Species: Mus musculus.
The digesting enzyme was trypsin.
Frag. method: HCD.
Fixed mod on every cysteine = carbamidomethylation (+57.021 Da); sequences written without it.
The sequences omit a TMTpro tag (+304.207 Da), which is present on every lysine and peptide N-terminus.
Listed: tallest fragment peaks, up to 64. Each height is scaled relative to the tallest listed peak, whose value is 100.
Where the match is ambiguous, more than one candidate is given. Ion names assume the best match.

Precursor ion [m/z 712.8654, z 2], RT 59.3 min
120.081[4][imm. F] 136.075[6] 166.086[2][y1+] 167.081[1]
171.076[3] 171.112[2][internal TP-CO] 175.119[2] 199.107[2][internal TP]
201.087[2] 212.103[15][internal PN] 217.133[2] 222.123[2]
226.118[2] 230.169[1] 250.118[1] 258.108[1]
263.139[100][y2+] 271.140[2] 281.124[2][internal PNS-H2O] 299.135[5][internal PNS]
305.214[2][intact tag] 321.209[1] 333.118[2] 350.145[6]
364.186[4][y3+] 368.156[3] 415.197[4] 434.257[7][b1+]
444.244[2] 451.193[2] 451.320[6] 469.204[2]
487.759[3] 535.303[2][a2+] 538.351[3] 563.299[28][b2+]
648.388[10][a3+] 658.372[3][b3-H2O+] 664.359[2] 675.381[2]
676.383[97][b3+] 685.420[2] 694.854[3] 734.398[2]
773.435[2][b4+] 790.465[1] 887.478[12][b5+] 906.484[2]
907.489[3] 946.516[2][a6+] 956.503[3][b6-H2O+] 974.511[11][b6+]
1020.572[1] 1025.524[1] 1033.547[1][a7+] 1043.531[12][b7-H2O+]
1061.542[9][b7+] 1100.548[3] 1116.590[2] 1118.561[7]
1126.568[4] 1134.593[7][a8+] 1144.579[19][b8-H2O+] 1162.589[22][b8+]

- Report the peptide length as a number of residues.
  10 residues.

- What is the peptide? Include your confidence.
  EELPNSSTPF
P(correct): 99%

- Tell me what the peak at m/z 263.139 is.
  The identity of the m/z 263.139 peak is y2+: the last 2 residues (PF), charge 1+.